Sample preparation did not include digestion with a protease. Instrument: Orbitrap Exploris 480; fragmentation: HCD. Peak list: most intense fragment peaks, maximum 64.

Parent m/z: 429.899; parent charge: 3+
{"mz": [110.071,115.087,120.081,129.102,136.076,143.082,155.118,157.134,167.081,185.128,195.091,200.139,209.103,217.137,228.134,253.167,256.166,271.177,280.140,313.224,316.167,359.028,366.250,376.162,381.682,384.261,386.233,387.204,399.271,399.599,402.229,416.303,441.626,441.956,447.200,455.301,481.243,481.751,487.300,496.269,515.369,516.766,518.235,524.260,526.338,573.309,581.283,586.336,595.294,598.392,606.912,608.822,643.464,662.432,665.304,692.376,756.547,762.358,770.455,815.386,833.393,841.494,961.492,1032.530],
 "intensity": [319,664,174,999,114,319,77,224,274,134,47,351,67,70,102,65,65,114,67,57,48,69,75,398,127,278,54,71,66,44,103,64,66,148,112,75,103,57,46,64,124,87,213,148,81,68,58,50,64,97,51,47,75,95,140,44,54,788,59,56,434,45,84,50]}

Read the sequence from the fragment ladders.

At charge 3+, a precursor m/z of 429.899 gives a neutral mass of 1286.675 Da.

y series | from C-terminus | start H2O + H+ (19.018):
y? 376.162: +357.144 = a gap of unknown composition
y? 447.200: +71.038 = A
y? 518.235: +71.035 = A
y? 665.304: +147.069 = F
y? 762.358: +97.054 = P
y? 833.393: +71.035 = A
y? 961.492: +128.099 = K
y? 1032.530: +71.038 = A
From the final y ion to the full peptide (MH+): 255.15 = possibly R + V

b series from the N-terminal end, starting value H+ (1.007):
b2 143.082: +142.075 = perhaps A + A
b3 256.166: +113.084 = L/I
b5 455.301: +199.135 = possibly A + K
b6 526.338: +71.037 = A
b8 770.455: +244.117 = possibly F + P, or L/I + M
b9 841.494: +71.039 = A

Putting the steps together: (142.075 Da)LAKAPFAA(357.144 Da). This is not a full sequence. I and L are not distinguished.

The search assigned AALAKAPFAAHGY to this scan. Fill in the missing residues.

142.075 = AA (calculated 142.074)
357.144 = HGY (calculated 357.144)
Calculated mass 1286.677 Da; observed 1286.675 Da.

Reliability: 99%
Fragment ions: 110.071 (Imm-H); 115.087 (a2); 120.081 (Imm-F); 136.076 (Imm-Y); 143.082 (b2); 157.134 (internal AL-CO); 185.128 (internal AL); 200.139 (internal AK); 209.103 (internal AH); 256.166 (b3); 271.177 (internal AKA); 280.140 (internal AAH); 313.224 (internal LAK); 316.167 (internal APF); 376.162 (y3); 381.682 (y7²⁺); 384.261 (internal ALAK); 387.204 (internal APFA); 447.200 (y4); 455.301 (b5); 481.243 (y9²⁺); 516.766 (y10²⁺); 518.235 (y5); 524.260 (internal PFAAH); 526.338 (b6); 573.309 (y11²⁺); 581.283 (internal PFAAHG); 608.822 (y12²⁺); 665.304 (y6); 762.358 (y7); 770.455 (b8); 833.393 (y8); 841.494 (b9); 961.492 (y9); 1032.530 (y10)